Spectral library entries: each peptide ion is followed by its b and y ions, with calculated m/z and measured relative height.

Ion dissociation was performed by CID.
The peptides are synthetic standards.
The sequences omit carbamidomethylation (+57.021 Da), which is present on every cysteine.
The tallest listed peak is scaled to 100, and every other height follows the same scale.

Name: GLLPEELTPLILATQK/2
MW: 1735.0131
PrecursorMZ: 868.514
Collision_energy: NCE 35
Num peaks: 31
275.171 1 y2
284.197 2 b3
376.219 6 y3
381.250 1 b4
442.284 1 y8^2
447.256 9 y4
510.292 2 b5
549.350 1 y10^2
560.340 19 y5
613.871 1 y11^2
639.335 11 b6
673.424 5 y6
678.393 1 y12^2
752.419 29 b7
786.508 2 y7
840.003 1 y15^2
853.467 29 b8
883.561 100 y8
950.519 1 b9
984.609 75 y9
1063.603 3 b10
1097.693 29 y10
1176.688 13 b11
1226.735 17 y11
1289.771 8 b12
1355.778 4 y12
1360.809 7 b13
1452.831 30 y13
1461.856 2 b14
1565.915 1 y14
1589.915 2 b15

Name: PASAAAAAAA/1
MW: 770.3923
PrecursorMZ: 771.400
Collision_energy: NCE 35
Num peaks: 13
232.129 1 y3
256.129 1 b3
303.166 1 y4
327.166 3 b4
374.203 1 y5
398.203 6 b5
445.241 1 y6
469.241 13 b6
516.278 1 y7
540.278 37 b7
603.310 1 y8
611.315 75 b8
682.352 100 b9

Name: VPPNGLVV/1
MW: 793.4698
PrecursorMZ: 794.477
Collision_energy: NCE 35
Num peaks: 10
294.181 1 b3
330.239 1 y3
387.260 1 y4
408.224 2 b4
465.246 3 b5
501.303 1 y5
578.330 49 b6
598.356 25 y6
677.398 100 b7
695.409 47 y7

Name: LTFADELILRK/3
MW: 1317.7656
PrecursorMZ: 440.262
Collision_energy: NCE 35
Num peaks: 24
147.113 1 y1
152.111 2 y2^2
208.653 1 y3^2
215.139 8 b2
265.195 1 y4^2
303.214 1 y2
321.737 1 y5^2
362.207 1 b3
386.258 2 y6^2
416.298 1 y3
433.245 1 b4
443.771 1 y7^2
479.290 4 y8^2
529.382 1 y4
548.271 1 b5
552.824 100 y9^2
586.837 1 b10^2
603.348 26 y10^2
642.466 1 y5
677.314 1 b6
771.509 1 y6
790.398 1 b7
886.536 1 y7
957.573 1 y8

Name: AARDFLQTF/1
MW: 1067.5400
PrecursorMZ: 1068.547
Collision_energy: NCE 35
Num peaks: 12
299.183 5 b3
395.193 8 y3
414.210 91 b4
508.277 8 y4
561.278 25 b5
655.345 7 y5
674.362 42 b6
770.372 1 y6
802.421 93 b7
903.468 100 b8
926.473 52 y7
997.510 20 y8

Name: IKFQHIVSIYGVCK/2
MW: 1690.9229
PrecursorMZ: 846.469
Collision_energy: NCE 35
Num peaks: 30
307.143 28 y2
389.255 11 b3
406.212 12 y3
463.233 33 y4
463.244 33 y8^2
477.282 10 b8^2
517.313 4 b4
588.316 20 y10^2
615.356 13 b10^2
626.297 58 y5
652.345 16 y11^2
654.372 37 b5
693.401 12 b12^2
725.879 52 y12^2
739.381 64 y6
767.456 54 b6
773.416 47 b13^2
826.413 100 y7
866.525 28 b7
925.481 60 y8
953.557 15 b8
1038.565 38 y9
1066.641 24 b9
1175.624 66 y10
1229.704 23 b10
1286.726 11 b11
1303.683 13 y11
1385.794 25 b12
1450.751 24 y12
1545.825 5 b13

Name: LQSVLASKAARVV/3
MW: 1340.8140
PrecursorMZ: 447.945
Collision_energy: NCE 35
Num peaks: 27
187.132 1 y3^2
217.155 1 y2
222.650 1 y4^2
242.150 9 b2
258.169 1 y5^2
322.216 1 y6^2
329.182 1 b3
365.732 1 y7^2
373.256 1 y3
401.251 1 y8^2
414.253 1 b8^2
428.250 1 b4
444.293 1 y4
457.793 2 y9^2
485.290 1 b10^2
507.327 2 y10^2
515.330 2 y5
550.843 100 y11^2
563.341 1 b11^2
612.372 1 b6
614.872 12 y12^2
643.425 1 y6
699.404 1 b7
730.457 1 y7
801.494 1 y8
827.499 1 b8
914.578 1 y9

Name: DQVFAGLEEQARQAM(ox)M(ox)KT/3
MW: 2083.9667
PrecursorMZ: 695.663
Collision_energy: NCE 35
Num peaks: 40
198.102 1 y3^2
244.093 11 b2
248.160 1 y2
307.138 1 y5^2
343.161 9 b3
371.167 1 y6^2
395.196 1 y3
449.218 1 y7^2
484.736 1 y8^2
490.230 3 b4
542.231 1 y4
548.766 1 y9^2
561.267 4 b5
613.268 3 y5
613.287 3 y10^2
618.288 3 b6
672.831 2 b12^2
677.808 8 y11^2
731.372 2 b7
734.350 4 y12^2
741.327 1 y6
762.861 30 y13^2
772.379 1 b14^2
798.379 32 y14^2
845.896 1 b15^2
860.415 1 b8
871.914 100 y15^2
897.428 1 y7
919.414 1 b16^2
921.448 82 y16^2
968.465 1 y8
983.461 1 b17^2
985.477 1 y17^2
989.457 1 b9
1096.524 1 y9
1117.516 1 b10
1188.553 1 b11
1225.566 1 y10
1354.609 1 y11
1595.752 1 y14

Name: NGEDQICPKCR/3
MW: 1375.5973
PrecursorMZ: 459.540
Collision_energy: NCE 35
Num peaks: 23
172.072 7 b2
175.119 8 y1
232.126 1 y3^2
280.652 6 y4^2
301.114 13 b3
335.150 1 y2
360.668 38 y5^2
416.141 12 b4
417.210 43 y6^2
463.245 1 y3
481.239 22 y7^2
521.735 4 b9^2
538.752 100 y8^2
544.200 4 b5
560.297 6 y4
601.750 8 b10^2
603.274 45 y9^2
631.784 44 y10^2
657.284 5 b6
720.328 1 y5
817.315 1 b7
1042.462 1 b9
1076.498 1 y8

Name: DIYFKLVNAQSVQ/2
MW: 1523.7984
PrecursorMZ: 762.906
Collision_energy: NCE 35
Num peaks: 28
229.118 2 b2
246.145 4 y2
333.177 11 y3
392.182 8 b3
440.252 1 b7^2
461.235 22 y4
497.274 1 b8^2
532.273 19 y5
539.250 12 b4
567.319 4 y10^2
596.822 5 b10^2
640.338 13 b11^2
646.315 72 y6
648.851 17 y11^2
667.345 18 b5
689.872 15 b12^2
745.384 34 y7
780.429 11 b6
858.468 15 y8
879.497 100 b7
986.563 8 y9
993.540 35 b8
1064.578 33 b9
1133.631 10 y10
1192.636 33 b10
1279.668 13 b11
1296.695 2 y11
1378.737 33 b12

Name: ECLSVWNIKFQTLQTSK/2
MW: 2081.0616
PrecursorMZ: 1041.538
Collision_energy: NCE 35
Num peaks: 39
290.081 1 b2
335.193 10 y3
403.165 4 b3
463.251 13 y4
490.197 3 b4
576.335 10 y5
589.265 4 b5
597.348 2 y10^2
639.321 1 b10^2
654.370 1 y11^2
677.383 26 y6
703.350 1 b11^2
747.409 21 y12^2
775.344 7 b6
796.943 13 y13^2
805.441 19 y7
810.416 2 b13^2
874.445 2 b14^2
889.387 10 b7
897.001 14 y15^2
952.510 81 y8
968.485 9 b16^2
977.017 11 y16^2
1002.471 21 b8
1080.605 100 y9
1130.566 4 b9
1193.689 37 y10
1277.635 11 b10
1307.732 70 y11
1405.693 12 b11
1493.811 89 y12
1506.741 4 b12
1592.880 13 y13
1619.825 8 b13
1679.911 11 y14
1747.884 7 b14
1792.996 2 y15
1848.931 3 b15
1935.963 1 b16

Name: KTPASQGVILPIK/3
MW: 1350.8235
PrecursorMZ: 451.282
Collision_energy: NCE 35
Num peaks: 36
147.113 3 y1
164.105 1 b3^2
179.128 1 y3^2
230.150 2 b2
235.670 1 y4^2
243.140 3 b5^2
260.197 3 y2
292.213 13 y5^2
307.169 11 b6^2
327.203 5 b3
335.680 10 b7^2
341.747 11 y6^2
357.250 19 y3
370.257 12 y7^2
385.214 72 b8^2
398.240 7 b4
434.287 10 y8^2
441.756 56 b9^2
470.334 27 y4
477.803 3 y9^2
485.272 5 b5
498.298 12 b10^2
513.321 2 y10^2
546.824 4 b11^2
561.848 8 y11^2
583.418 100 y5
603.366 10 b12^2
612.372 3 y12^2
613.330 12 b6
670.352 17 b7
682.486 8 y6
739.508 25 y7
769.420 11 b8
867.566 2 y8
882.504 1 b9
995.588 1 b10

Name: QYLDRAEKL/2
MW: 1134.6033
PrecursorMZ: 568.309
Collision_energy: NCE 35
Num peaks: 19
260.197 45 y2
292.129 19 b2
308.692 17 y5^2
366.206 8 y6^2
374.193 1 b6^2
389.239 7 y3
405.213 16 b3
422.748 7 y7^2
460.277 12 y4
502.762 100 b8^2
520.240 60 b4
616.378 74 y5
676.341 5 b5
731.405 30 y6
747.378 11 b6
844.489 80 y7
876.421 66 b7
1004.516 3 b8
1007.552 7 y8